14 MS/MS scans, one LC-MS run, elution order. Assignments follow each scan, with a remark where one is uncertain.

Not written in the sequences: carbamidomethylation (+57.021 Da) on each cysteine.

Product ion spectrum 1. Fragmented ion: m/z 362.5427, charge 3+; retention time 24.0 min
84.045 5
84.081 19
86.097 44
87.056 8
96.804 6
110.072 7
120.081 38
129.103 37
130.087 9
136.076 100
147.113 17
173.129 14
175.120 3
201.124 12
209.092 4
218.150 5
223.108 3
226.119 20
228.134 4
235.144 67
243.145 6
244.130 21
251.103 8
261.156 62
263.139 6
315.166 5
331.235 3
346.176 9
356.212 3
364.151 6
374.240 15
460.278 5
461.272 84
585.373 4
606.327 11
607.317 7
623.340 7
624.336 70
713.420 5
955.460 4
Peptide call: FINHAATIAK (highly likely)
Monoisotopic mass: 1084.6029 Da
Bond coverage: 4 of 9
Order not shown by the fragments: F1-N3, H4-T7
Annotated peaks:
* 84.081 = imm. K-NH3
* 86.097 = imm. L/I
* 87.056 = imm. N
* 110.072 = imm. H
* 120.081 = imm. F
* 129.103 = y1-H2O
* 130.087 = y1-NH3
* 147.113 = y1
* 201.124 = y2-NH3
* 218.150 = y2
* 226.119 = int. AAT-H2O
* 244.130 = int. AAT
* 331.235 = y3
* 356.212 = y7^2

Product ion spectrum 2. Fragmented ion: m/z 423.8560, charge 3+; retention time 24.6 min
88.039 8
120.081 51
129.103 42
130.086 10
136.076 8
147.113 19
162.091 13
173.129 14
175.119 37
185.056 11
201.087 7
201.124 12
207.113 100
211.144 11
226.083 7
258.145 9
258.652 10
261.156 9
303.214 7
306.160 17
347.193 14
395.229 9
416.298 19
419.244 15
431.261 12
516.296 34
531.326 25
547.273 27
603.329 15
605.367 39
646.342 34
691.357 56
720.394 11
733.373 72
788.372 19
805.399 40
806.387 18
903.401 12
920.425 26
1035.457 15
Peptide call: SFDN[+0.9840]NCDLKR (more likely than not); else SFDNN[+0.9840]CDLKR (less likely)
The fragments leave the site open.
Annotated peaks, assuming the first:
* 88.039 = imm. D
* 120.081 = imm. F
* 175.119 = y1
* 207.113 = a2
* 303.214 = y2
* 416.298 = y3
* 531.326 = y4
* 691.357 = y5
* 788.372 = y6-NH3
* 805.399 = y6
* 903.401 = y7-NH3
* 920.425 = y7
* 1035.457 = y8

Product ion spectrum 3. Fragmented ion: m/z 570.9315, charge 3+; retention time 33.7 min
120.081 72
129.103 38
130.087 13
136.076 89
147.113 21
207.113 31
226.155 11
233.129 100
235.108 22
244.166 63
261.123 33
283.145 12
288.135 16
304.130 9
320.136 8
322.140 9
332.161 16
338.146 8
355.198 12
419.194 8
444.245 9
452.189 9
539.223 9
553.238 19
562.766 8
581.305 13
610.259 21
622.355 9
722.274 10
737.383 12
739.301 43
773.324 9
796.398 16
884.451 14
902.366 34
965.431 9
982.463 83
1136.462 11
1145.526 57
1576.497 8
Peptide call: PYASFYGETNHAEPK (almost certain)
Monoisotopic mass: 1709.7686 Da
Bond coverage: 10 of 14
Order not shown by the fragments: P1-Y2, G7-E8, T9-N10, A12-E13
Annotated peaks:
* 120.081 = imm. F
* 129.103 = y1-H2O
* 130.087 = y1-NH3
* 136.076 = imm. Y
* 147.113 = y1
* 207.113 = int. YA-CO
* 226.155 = y2-H2O
* 233.129 = a2
* 235.108 = int. YA
* 244.166 = y2
* 261.123 = b2
* 304.130 = int. YAS-H2O
* 320.136 = int. HAE-H2O
* 322.140 = int. YAS
* 332.161 = b3
* 338.146 = int. HAE
* 355.198 = y3-H2O
* 419.194 = b4
* 444.245 = y4
* 452.189 = int. NHAE
* 581.305 = y5
* 796.398 = y7
* 965.431 = y9-NH3
* 982.463 = y9
* 1145.526 = y10

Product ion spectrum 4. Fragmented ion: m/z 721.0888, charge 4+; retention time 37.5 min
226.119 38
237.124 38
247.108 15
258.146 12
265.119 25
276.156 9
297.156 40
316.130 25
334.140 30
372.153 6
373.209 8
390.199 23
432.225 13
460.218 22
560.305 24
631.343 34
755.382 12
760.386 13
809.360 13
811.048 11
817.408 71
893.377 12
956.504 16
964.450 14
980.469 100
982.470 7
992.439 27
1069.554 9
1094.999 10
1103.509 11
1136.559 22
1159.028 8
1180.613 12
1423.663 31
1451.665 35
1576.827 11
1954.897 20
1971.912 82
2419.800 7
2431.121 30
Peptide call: YTSVPQAYPHDKENN[+0.9840]GVYGEAGINEK (more likely than not); else YTSVPQAYPHDKEN[+0.9840]NGVYGEAGINEK (less likely)
The fragments leave the site open.
Annotated peaks, assuming the first:
* 226.119 = int. PQ
* 237.124 = a2
* 247.108 = b2-H2O
* 258.146 = y2-H2O
* 265.119 = b2
* 276.156 = y2
* 297.156 = int. PQA
* 334.140 = b3-H2O
* 390.199 = y3
* 460.218 = int. PQAY
* 560.305 = y5
* 631.343 = y6
* 760.386 = y7
* 811.048 = y22^3
* 817.408 = y8
* 980.469 = y9
* 1094.999 = y20-NH3^2
* 1103.509 = y20^2
* 1136.559 = y11
* 1159.028 = y21-NH3^2
* 1954.897 = y18-NH3
* 1971.912 = y18
* 2431.121 = y22

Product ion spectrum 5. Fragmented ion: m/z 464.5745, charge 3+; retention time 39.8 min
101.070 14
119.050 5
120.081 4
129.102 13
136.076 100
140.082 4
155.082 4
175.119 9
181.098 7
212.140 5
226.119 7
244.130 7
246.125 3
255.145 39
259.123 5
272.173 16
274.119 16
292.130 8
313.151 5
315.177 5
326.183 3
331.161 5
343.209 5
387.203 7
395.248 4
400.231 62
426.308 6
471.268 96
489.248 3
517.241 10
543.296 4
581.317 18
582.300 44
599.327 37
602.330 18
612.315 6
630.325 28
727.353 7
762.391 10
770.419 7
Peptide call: no peptide assigned

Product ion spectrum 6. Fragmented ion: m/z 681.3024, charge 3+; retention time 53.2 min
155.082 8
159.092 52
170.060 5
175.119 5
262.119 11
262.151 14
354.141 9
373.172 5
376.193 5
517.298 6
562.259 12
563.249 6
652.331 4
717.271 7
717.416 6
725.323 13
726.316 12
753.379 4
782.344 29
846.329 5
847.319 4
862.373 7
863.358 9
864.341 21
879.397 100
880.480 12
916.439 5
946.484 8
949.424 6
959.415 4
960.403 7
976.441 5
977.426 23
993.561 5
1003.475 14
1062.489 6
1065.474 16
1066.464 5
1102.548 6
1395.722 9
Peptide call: KDENDN[+0.9840]FIWPGYGENSR (about even); else KDEN[+0.9840]DNFIWPGYGENSR (about even)
The fragments leave the site open.
Annotated peaks, assuming the first:
* 155.082 = int. PG
* 159.092 = imm. W
* 175.119 = y1
* 262.151 = y2
* 373.172 = b3
* 376.193 = y3
* 562.259 = y5
* 717.271 = b6
* 725.323 = y6
* 782.344 = y7
* 846.329 = b7-H2O
* 847.319 = b7-NH3
* 862.373 = y8-NH3
* 864.341 = b7
* 879.397 = y8
* 949.424 = a8
* 959.415 = b8-H2O
* 960.403 = b8-NH3
* 977.426 = b8
* 1065.474 = y9

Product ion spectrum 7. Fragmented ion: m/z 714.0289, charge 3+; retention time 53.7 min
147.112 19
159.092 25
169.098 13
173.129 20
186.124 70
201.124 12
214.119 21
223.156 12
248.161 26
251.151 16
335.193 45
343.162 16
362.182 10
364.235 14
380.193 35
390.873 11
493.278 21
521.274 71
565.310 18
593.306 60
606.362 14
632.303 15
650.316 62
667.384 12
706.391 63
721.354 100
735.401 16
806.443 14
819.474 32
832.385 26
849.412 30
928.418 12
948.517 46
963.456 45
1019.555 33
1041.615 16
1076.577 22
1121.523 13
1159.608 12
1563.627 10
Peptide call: [+43.0058]-AVELHILEAGTNQAEWSTK (highly likely)
Monoisotopic mass: 2139.0596 Da
Bond coverage: 16 of 18
Order not shown by the fragments: A1-V2, L4-H5
Annotated peaks:
* 147.112 = y1
* 186.124 = a2
* 214.119 = b2
* 223.156 = int. LH-CO
* 248.161 = y2
* 251.151 = int. LH
* 335.193 = y3
* 343.162 = b3
* 362.182 = int. ELH-H2O
* 364.235 = int. LHI
* 380.193 = int. ELH
* 493.278 = int. ELHI
* 521.274 = y4
* 565.310 = a5
* 593.306 = b5
* 632.303 = y5-H2O
* 650.316 = y5
* 706.391 = b6
* 721.354 = y6
* 819.474 = b7
* 832.385 = y7-NH3
* 849.412 = y7
* 948.517 = b8
* 963.456 = y8
* 1019.555 = b9
* 1076.577 = b10
* 1121.523 = y10
* 1159.608 = b11-H2O

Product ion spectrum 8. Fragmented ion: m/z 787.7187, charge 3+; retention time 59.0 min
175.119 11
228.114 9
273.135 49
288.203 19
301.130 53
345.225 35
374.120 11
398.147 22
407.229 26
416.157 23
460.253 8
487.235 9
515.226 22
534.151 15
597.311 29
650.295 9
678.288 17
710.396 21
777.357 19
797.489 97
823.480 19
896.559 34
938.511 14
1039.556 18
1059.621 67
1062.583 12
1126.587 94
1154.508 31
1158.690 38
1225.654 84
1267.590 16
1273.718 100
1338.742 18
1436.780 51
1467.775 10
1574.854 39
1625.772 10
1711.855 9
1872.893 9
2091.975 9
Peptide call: GVLGYCDEEIVSTDIIHDK[+42.0106]R (highly likely)
Monoisotopic mass: 2360.1318 Da
Bond coverage: 14 of 19
Order not shown by the fragments: G1-L3, G4-C6, D7-E8
Annotated peaks:
* 175.119 = y1
* 345.225 = y2
* 374.120 = int. DEE
* 460.253 = y3
* 534.151 = int. CDEE
* 597.311 = y4
* 650.295 = b6
* 710.396 = y5
* 823.480 = y6
* 938.511 = y7
* 1039.556 = y8
* 1126.587 = y9
* 1225.654 = y10
* 1338.742 = y11
* 1467.775 = y12
* 1711.855 = y14
* 2091.975 = y17

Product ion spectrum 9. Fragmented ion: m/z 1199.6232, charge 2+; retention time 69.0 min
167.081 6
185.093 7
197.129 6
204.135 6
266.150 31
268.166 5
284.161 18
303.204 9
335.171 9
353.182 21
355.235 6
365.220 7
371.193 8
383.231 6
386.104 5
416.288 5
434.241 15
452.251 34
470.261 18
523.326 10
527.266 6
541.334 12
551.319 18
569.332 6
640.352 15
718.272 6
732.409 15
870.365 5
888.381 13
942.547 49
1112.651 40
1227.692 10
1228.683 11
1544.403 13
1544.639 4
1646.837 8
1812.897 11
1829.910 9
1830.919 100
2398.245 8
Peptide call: VPSVSVPSGMTEN[+0.9840]GLPIGMQIVGK (almost certain)
Monoisotopic mass: 2397.2284 Da
Bond coverage: 11 of 23
Order not shown by the fragments: V1-P2, P7-N13, G14-L15, P16-I17, G18-Q20, G23-K24
Annotated peaks:
* 167.081 = int. PS-H2O
* 185.093 = int. PS
* 197.129 = b2
* 204.135 = y2
* 266.150 = b3-H2O
* 268.166 = int. GLP
* 284.161 = b3
* 303.204 = y3
* 355.235 = a4
* 365.220 = b4-H2O
* 371.193 = int. PSVS
* 383.231 = b4
* 416.288 = y4
* 452.251 = b5-H2O
* 470.261 = b5
* 527.266 = int. PIGMQ
* 541.334 = a6
* 551.319 = b6-H2O
* 569.332 = b6
* 640.352 = int. PIGMQI
* 732.409 = y7
* 942.547 = y9
* 1112.651 = y11
* 1812.897 = y18-NH3
* 1829.910 = y18
* 2398.245 = prec

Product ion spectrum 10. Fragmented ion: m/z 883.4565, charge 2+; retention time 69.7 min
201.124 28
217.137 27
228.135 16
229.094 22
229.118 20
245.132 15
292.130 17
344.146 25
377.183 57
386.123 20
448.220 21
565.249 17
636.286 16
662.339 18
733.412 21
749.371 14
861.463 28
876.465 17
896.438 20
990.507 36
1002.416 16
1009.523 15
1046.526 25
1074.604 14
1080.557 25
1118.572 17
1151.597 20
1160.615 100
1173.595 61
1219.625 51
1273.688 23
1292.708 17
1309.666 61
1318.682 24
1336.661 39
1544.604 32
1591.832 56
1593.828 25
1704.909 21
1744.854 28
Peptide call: VEDISAAALFLASDESK (highly likely)
Monoisotopic mass: 1764.8782 Da
Bond coverage: 10 of 16
Order not shown by the fragments: V1-E2, S5-A6, S13-K17
Annotated peaks:
* 201.124 = a2
* 229.118 = b2
* 344.146 = b3
* 565.249 = y5
* 636.286 = y6
* 749.371 = y7
* 896.438 = y8
* 1009.523 = y9
* 1080.557 = y10
* 1151.597 = y11
* 1309.666 = y13

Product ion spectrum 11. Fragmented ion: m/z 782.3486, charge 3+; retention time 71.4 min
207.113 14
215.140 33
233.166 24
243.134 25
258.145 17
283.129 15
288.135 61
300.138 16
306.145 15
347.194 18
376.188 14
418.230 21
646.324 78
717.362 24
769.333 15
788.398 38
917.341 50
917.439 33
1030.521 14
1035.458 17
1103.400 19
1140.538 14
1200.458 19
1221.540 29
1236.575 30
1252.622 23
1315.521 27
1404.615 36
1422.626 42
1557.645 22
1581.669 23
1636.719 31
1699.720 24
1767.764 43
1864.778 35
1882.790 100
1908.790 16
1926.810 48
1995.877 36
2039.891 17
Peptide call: ASFIDMVDETPAIEAAPMAAEK with a calcium ion in place of two protons (+37.947 Da) (unlocalised) (about even)
Annotated peaks:
* 215.140 = int. IE-CO
* 243.134 = int. IE
* 258.145 = y2-H2O
* 288.135 = b3-H2O
* 300.138 = int. APM
* 306.145 = b3
* 347.194 = y3
* 376.188 = int. FID
* 418.230 = y4
* 646.324 = y6
* 717.362 = y7
* 788.398 = y8
* 917.439 = y9
* 1030.521 = y10
* 1315.521 = b12
* 1557.645 = b14
* 1581.669 = y15
* 1699.720 = b16
* 1908.790 = y18-H2O
* 1926.810 = y18
* 2039.891 = y19

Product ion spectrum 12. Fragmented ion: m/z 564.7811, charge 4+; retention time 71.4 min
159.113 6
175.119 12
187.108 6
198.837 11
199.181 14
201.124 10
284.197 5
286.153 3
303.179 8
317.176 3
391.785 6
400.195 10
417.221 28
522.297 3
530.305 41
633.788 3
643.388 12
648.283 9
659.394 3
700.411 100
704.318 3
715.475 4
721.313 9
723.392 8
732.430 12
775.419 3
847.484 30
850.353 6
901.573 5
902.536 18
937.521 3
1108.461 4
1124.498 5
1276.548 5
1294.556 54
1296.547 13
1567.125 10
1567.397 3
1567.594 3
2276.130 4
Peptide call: VSVEGPQEFQGNIFGLINQR and an aluminium ion in place of three protons (+23.958 Da), position not fixed by the fragments (highly likely)
Annotated peaks:
* 159.113 = a2
* 175.119 = y1
* 187.108 = b2
* 284.197 = int. GLI
* 286.153 = y2-NH3
* 303.179 = y2
* 400.195 = y3-NH3
* 417.221 = y3
* 530.305 = y4
* 643.388 = y5
* 700.411 = y6
* 721.313 = b7
* 847.484 = y7
* 850.353 = b8
* 1108.461 = b10-NH3
* 1296.547 = b12

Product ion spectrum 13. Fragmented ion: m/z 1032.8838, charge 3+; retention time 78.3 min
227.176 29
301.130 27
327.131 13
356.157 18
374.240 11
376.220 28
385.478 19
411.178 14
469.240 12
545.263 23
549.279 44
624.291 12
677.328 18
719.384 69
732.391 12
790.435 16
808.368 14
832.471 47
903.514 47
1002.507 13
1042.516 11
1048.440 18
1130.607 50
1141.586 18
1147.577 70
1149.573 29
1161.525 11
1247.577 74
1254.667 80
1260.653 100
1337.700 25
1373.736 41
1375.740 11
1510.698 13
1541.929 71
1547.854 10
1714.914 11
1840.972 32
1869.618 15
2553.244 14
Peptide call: LGKDNAATGVDVIPSGNILLDEALGIGGYPR via the M+1 peak (more likely than not); else LGKDNAATGVDVIPSGN[+0.9840]ILLDEALGIGGYPR (less likely)
The extra dalton could be deamidation or an isotope peak.
Annotated peaks, assuming the first:
* 227.176 = int. IL
* 356.157 = int. PSGN
* 469.240 = int. PSGNI
* 549.279 = y5
* 719.384 = y7
* 832.471 = y8
* 903.514 = y9
* 1042.516 = b11
* 1141.586 = b12
* 1147.577 = y11
* 1254.667 = b13
* 1260.653 = y12
* 1373.736 = y13

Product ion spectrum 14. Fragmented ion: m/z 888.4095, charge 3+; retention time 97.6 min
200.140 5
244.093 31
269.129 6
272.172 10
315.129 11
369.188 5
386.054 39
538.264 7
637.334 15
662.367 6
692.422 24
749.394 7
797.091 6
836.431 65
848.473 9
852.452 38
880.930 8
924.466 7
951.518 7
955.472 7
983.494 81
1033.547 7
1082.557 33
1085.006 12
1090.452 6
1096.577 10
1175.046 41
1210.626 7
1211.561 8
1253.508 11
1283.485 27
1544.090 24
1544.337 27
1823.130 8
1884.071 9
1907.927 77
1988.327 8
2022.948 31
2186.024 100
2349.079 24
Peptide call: DGAAYYDFSAEAVANLFSSYINPR plus a sodium ion in place of a proton (+21.982 Da), site not determined (highly likely)
Annotated peaks:
* 244.093 = b3
* 272.172 = y2
* 315.129 = b4
* 369.188 = y3-NH3
* 662.367 = y5
* 749.394 = y6
* 836.431 = y7
* 880.930 = y16^2
* 983.494 = y8
* 1085.006 = y19-NH3^2
* 1096.577 = y9
* 1175.046 = y20^2
* 1210.626 = y10
* 1283.485 = b12
* 1907.927 = y17
* 2022.948 = y18
* 2186.024 = y19
* 2349.079 = y20

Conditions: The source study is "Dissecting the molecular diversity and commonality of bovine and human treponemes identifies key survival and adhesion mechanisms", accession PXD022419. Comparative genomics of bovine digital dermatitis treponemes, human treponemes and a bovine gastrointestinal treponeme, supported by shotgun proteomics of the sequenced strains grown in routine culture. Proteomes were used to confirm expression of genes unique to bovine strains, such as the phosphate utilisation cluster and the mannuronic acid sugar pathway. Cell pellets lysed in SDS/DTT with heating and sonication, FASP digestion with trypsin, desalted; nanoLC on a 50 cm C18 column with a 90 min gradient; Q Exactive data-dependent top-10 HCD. Conditions of this sample: organism: Treponema phagedenis; material: cell pellet. Digested with trypsin. Acquisition instrument: Q Exactive.